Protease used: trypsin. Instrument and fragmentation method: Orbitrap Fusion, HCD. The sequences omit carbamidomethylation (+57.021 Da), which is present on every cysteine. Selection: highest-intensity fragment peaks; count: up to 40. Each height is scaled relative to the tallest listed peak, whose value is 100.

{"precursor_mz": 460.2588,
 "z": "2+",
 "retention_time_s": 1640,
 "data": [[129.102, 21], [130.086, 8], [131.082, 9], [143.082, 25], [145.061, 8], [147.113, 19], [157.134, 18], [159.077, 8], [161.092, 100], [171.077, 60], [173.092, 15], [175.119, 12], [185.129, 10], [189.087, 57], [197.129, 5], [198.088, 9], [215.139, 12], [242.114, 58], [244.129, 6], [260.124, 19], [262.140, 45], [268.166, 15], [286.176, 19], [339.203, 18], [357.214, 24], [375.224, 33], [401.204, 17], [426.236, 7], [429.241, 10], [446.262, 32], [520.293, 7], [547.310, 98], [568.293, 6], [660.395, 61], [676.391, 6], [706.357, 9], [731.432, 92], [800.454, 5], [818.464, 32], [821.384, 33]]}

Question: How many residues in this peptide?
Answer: 9 amino acid residues.

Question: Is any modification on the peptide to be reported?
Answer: No reportable modification.

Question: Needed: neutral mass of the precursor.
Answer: The m/z less the proton mass (1.00728), all multiplied by 2, is 918.503 Da.

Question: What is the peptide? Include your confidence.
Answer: TSAITALDK [99%]

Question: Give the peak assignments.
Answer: 129.102 y1-H2O, 130.086 y1-NH3, 131.082 internal SA-CO, 147.113 y1, 157.134 internal AI-CO, 159.077 internal SA, 161.092 a2, 171.077 b2-H2O, 173.092 internal TA, 185.129 internal AI, 189.087 b2, 197.129 internal IT-H2O, 215.139 internal IT, 242.114 b3-H2O, 244.129 y2-H2O, 260.124 b3, 262.140 y2, 268.166 internal AIT-H2O, 286.176 internal AIT, 357.214 y3-H2O, 375.224 y3, 401.204 internal TALD, 446.262 y4, 547.310 y5, 660.395 y6, 731.432 y7, 800.454 y8-H2O, 818.464 y8